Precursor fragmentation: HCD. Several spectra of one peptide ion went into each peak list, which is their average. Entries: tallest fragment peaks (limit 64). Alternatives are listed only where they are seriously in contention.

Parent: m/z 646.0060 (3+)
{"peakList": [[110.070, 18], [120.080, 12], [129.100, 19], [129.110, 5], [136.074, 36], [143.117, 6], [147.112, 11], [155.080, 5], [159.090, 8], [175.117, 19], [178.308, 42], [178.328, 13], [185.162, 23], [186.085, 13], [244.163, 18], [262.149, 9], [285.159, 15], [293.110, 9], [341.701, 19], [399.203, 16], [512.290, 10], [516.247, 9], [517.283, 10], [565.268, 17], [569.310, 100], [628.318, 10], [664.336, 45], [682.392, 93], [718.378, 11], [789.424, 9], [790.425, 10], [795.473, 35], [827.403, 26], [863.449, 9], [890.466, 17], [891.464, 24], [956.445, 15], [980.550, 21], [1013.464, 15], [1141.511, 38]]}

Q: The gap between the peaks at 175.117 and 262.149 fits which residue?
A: The gap amounts to 87.032; the matching residue is serine (S) at residue mass 87.032.

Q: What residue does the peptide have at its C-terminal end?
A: Arginine, i.e. R.

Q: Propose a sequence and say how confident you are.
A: LGHGAEVYEGQIIGIHSR [99%]

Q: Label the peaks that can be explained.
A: 569.310 y5 | 682.392 y6 | 664.336 b7 | 1141.511 b11 | 136.074 Y immonium | 795.473 y7 | 827.403 b8 | 980.550 y9 | 175.117 y1 | 341.701 y6 2+ | 110.070 H immonium | 565.268 b6 | 399.203 y3 | 285.159 y5 2+ | 956.445 b9 | 1013.464 b10 | 186.085 int(GQ) | 512.290 y4 | 628.318 y11-NH3 2+ | 293.110 int(YE) | 262.149 y2 | 143.117 a2 | 129.110 R immonium

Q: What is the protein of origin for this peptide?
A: Large ribosomal subunit assembly factor BipA (bipA, P0DTT0), residues 512 to 529.

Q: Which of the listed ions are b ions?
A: b6, b7, b8, b9, b10 and b11.